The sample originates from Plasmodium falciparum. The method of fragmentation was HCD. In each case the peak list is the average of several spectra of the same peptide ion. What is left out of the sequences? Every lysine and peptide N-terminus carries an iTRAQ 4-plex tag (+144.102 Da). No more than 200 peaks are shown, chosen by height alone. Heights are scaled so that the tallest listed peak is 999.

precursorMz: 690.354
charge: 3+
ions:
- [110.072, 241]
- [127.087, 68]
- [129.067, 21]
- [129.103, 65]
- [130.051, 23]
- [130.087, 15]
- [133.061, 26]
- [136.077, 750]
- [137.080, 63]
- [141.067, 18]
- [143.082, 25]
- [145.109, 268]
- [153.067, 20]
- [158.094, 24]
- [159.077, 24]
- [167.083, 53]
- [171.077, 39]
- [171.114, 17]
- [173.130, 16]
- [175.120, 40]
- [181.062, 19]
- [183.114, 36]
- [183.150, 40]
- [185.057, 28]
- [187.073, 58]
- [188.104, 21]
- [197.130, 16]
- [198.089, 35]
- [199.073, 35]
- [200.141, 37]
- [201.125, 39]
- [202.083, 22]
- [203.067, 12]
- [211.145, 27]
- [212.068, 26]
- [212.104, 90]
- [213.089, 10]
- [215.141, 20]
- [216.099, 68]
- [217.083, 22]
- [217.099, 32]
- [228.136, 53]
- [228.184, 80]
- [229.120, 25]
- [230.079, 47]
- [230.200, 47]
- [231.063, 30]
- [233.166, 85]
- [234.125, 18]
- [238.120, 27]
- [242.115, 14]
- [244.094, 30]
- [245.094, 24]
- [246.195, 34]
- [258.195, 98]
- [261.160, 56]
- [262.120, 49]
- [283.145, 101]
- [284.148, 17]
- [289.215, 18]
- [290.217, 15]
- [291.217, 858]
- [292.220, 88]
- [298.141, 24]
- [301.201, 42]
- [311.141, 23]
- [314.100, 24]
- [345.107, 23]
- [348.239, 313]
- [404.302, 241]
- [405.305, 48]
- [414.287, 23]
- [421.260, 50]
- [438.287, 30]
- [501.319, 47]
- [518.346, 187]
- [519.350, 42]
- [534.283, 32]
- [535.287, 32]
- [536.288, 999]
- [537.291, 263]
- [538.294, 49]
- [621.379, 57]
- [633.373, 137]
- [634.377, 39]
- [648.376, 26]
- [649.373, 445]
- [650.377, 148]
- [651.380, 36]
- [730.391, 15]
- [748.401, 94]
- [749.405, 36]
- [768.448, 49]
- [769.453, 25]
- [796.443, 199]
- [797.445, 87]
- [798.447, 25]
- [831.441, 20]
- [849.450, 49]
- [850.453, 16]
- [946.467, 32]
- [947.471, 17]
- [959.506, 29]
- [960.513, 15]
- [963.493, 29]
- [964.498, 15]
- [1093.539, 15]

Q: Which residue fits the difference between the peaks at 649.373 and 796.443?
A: Observed difference: 147.070. Matching residue: phenylalanine (F). Residue mass: 147.068.

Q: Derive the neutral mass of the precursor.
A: (m/z − 1.00728) × 3 = 2068.040 Da.

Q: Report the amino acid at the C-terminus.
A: Lysine, K.

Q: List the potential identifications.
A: LYDIFYFNTDDNLK
How sure: 0.99

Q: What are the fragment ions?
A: 291.217 is y1+; 404.302 is y2+; 518.346 is y3+; 633.373 is y4+; 748.401 is y5+; 849.450 is y6+; 963.493 is y7+; 258.195 is b1+; 421.260 is b2+; 536.288 is b3+; 649.373 is b4+; 796.443 is b5+; 959.506 is b6+; 501.319 is y3-NH3+; 730.391 is y5-H2O+; 831.441 is y6-H2O+; 946.467 is y7-NH3+; 1093.539 is y8-NH3+; 230.200 is a1+; 621.379 is a4+; 768.448 is a5+; 188.104 is internal NT-CO; 198.089 is internal NT-H2O; 199.073 is internal TD-H2O; 200.141 is internal NL-CO; 201.125 is internal DI-CO; 202.083 is internal DN-CO; 203.067 is internal DD-CO; 216.099 is internal NT; 217.083 is internal TD; 228.136 is internal NL; 229.120 is internal DI; 230.079 is internal DN; 231.063 is internal DD; 233.166 is internal IF-CO; 234.125 is internal FN-CO; 261.160 is internal IF; 262.120 is internal FN; 283.145 is internal FY-CO; 311.141 is internal FY; 345.107 is internal DDN; 136.077 is imm Y; 145.109 is tag ion; 137.080 is imm Y M+1; 284.148 is internal FY-CO M+1; 292.220 is y1+ M+1; 405.305 is y2+ M+1; 519.350 is y3+ M+1; 537.291 is b3+ M+1; 538.294 is b3+ M+2; 634.377 is y4+ M+1; 650.377 is b4+ M+1; 651.380 is b4+ M+2; 749.405 is y5+ M+1; 769.453 is a5+ M+1; 797.445 is b5+ M+1; 798.447 is b5+ M+2; 850.453 is y6+ M+1; 947.471 is y7-NH3+ M+1; 960.513 is b6+ M+1; 964.498 is y7+ M+1